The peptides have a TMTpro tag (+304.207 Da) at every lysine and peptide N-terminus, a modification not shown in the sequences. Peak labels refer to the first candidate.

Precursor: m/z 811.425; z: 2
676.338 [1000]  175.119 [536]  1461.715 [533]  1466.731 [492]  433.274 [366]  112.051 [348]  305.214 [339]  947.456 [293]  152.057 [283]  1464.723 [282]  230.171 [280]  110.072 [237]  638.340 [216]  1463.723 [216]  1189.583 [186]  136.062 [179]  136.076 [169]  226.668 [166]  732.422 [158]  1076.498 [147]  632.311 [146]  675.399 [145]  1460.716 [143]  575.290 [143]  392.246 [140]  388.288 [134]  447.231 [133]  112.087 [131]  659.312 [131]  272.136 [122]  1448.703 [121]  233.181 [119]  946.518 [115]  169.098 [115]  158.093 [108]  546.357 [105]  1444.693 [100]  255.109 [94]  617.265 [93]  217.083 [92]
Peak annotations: y1 +R (175.119) | y4 +GTN (447.231) | y5 +Q (575.290) | y6 +T (676.338) | y9 +GVD (947.456) | y10 +E (1076.498) | y11 +L (1189.583) | b1 +Q (433.274) | b2 +L (546.357) | b3 +E (675.399) | b4 +G (732.422) | b6 +VD (946.518) | y1-NH3 (158.093) | y2-NH3 (272.136) | y6-NH3 (659.312) | internal DT (217.083) | imm(R-NH3) (112.087) | cleaved tag (305.214)
Peptide: QLEGVDTQGTNR
Confidence in the match: 99%
Mods: only the fixed ones
Monoisotopic mass: 1620.8392 Da
Stretches of unproven order: V5-D6, G9-N11

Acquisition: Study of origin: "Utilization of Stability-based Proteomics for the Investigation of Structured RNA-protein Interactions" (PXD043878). Derived from Homo sapiens. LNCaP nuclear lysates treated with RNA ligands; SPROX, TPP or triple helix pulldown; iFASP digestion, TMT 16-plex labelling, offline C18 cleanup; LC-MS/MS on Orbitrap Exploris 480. The sample: strain: LNCaP; material: nuclear lysate. Proteins were subjected to digestion with trypsin. Spectra were recorded on Orbitrap Exploris 480 using HCD fragmentation.